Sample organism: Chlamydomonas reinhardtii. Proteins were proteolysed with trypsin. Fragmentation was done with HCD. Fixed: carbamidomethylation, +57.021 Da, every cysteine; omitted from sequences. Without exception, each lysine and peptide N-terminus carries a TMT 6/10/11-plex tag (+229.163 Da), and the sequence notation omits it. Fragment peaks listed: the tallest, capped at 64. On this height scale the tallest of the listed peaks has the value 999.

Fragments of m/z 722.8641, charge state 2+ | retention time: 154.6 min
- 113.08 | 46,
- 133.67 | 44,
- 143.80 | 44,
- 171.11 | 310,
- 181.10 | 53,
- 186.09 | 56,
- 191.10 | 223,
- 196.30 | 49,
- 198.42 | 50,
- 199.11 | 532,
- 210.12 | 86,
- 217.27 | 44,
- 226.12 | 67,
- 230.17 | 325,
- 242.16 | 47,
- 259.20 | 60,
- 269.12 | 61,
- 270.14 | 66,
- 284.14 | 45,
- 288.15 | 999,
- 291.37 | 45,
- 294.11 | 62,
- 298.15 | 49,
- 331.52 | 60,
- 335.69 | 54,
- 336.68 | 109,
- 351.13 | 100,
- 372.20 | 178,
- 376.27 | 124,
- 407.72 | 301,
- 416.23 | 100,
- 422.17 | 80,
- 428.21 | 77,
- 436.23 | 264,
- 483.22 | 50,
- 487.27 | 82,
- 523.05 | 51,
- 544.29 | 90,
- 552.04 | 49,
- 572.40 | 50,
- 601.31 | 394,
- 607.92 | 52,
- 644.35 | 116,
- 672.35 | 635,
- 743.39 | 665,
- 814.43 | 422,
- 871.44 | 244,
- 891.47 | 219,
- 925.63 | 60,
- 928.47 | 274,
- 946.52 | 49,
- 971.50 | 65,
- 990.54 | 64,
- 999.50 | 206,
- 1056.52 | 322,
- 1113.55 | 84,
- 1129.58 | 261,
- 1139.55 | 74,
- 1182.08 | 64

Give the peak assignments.
y2 191.10, y3 288.15, b2 416.23, b3 487.27, b4 544.29, b5 601.31, b6 672.35, b7 743.39, b8 814.43, b9 871.44, b10 928.47, b11 999.50, b12 1056.52, y3-H2O 270.14, y5-H2O 428.21, b13-H2O 1139.55, a1 259.20, a6 644.35, a11 971.50, int. TP-CO 171.11, int. TP-H2O 181.10, int. AGG 186.09, int. TP 199.11, intact tag 230.17

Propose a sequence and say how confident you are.
GEAGGAAAGGAGTPTA, probability 0.99

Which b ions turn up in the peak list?
b2, b3, b4, b5, b6, b7, b8, b9, b10, b11 and b12.

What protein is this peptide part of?
Uncharacterized protein (CHLRE_08g381516v5, A0A2K3DI16), residues 346 to 361.

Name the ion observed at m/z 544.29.
The identity of the m/z 544.29 peak is b4: the first 4 residues (GEAG), charge 1+.